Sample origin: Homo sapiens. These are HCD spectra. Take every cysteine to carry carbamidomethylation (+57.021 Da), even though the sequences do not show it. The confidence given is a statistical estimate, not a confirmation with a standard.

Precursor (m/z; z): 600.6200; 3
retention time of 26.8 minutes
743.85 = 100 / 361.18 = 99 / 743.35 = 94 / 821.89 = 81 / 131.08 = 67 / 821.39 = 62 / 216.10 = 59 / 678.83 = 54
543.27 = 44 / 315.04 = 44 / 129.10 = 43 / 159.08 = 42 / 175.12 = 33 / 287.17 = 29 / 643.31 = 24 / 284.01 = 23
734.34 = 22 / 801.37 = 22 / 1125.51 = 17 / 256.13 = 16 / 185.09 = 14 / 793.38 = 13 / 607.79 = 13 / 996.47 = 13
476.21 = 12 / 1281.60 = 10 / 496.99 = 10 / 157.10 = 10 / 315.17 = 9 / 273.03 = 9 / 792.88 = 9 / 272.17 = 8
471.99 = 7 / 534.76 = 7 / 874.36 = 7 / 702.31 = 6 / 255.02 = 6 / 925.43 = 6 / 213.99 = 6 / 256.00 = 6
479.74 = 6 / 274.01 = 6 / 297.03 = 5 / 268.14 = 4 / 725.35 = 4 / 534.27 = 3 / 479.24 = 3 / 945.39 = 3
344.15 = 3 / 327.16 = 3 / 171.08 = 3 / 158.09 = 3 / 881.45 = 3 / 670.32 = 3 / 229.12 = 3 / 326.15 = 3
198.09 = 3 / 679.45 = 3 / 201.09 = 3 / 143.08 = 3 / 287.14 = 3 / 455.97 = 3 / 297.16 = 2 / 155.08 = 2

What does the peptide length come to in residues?
Number of residues: 17.

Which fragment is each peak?
y1: 175.12
y3: 361.18
y4: 476.21
y7: 801.37
y8^2: 479.24
y9^2: 543.27
y10^2: 607.79
y11^2: 643.31
y12^2: 678.83
y13^2: 743.35
y14^2: 792.88
y15^2: 821.39
b2: 159.08
b3: 216.10
b4: 315.17
y1-NH3: 158.09
y3-NH3: 344.15
y9-H2O^2: 534.27
y9-NH3^2: 534.76
y13-H2O^2: 734.34
b3-H2O: 198.09
b4-H2O: 297.16
a2: 131.08
a4: 287.17
internal-GV-CO: 129.10
internal-AA: 143.08
internal-GV: 157.10
internal-EA: 201.09
internal-VE: 229.12
y13^2+i: 743.85
y14^2+i: 793.38
y15^2+i: 821.89

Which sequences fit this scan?
SAGVEAAEQRPVEDGER
Chance of being right: 0.99

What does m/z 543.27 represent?
m/z 543.27 corresponds to y9^2, i.e. the last 9 residues (QRPVEDGER), charge 2+.